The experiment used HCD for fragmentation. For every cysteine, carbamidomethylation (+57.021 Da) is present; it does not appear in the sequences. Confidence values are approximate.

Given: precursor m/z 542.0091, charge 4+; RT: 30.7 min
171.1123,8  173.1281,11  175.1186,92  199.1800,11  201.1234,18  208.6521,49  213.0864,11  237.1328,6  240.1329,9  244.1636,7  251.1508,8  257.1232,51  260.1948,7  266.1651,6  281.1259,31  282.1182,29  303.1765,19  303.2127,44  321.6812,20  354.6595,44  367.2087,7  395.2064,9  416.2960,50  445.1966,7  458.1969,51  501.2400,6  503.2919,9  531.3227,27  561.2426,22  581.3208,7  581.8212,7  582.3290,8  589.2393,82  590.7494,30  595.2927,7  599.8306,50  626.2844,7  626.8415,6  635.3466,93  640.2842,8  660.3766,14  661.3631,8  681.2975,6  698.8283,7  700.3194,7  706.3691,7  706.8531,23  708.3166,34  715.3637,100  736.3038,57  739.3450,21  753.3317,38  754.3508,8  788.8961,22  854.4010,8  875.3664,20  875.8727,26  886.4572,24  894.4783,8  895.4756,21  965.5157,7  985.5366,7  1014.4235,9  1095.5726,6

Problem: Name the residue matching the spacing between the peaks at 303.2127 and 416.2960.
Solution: The residue mass of leucine or isoleucine (L/I) is 113.0841, which matches the gap of 113.0833.

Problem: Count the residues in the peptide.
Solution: Residues: 18.

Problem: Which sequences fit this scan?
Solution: ADRDMFCAGRVPEEDLKR (0.99)

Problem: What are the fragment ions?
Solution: 175.12 y(1); 303.21 y(2); 416.30 y(3); 208.65 y(3)++; 531.32 y(4); 266.17 y(4)++; 395.21 y(6)++; 886.46 y(7); 985.54 y(8); 599.83 y(10)++; 635.35 y(11)++; 715.36 y(12)++; 788.90 y(13)++; 458.20 b(4); 589.24 b(5); 736.30 b(6); 590.75 b(10)++; 640.28 b(11)++; 753.33 b(13)++; 875.37 b(15)++; 321.68 y(5)-H2O++; 706.85 y(12)-NH3++; 561.24 a(5); 445.20 int(CAGR); 875.87 b(15)++ iso1

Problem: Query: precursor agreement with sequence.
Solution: The calculated m/z is 542.0111, so the error is -3.7 ppm.

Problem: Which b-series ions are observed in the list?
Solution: b4, b5, b6, b10, b11, b13 and b15.

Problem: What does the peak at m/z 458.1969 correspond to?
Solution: That peak, m/z 458.1969, is b(4): the first 4 residues (ADRD), charge 1+.

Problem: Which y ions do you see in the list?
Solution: y1, y2, y3, y4, y6, y7, y8, y10, y11, y12 and y13.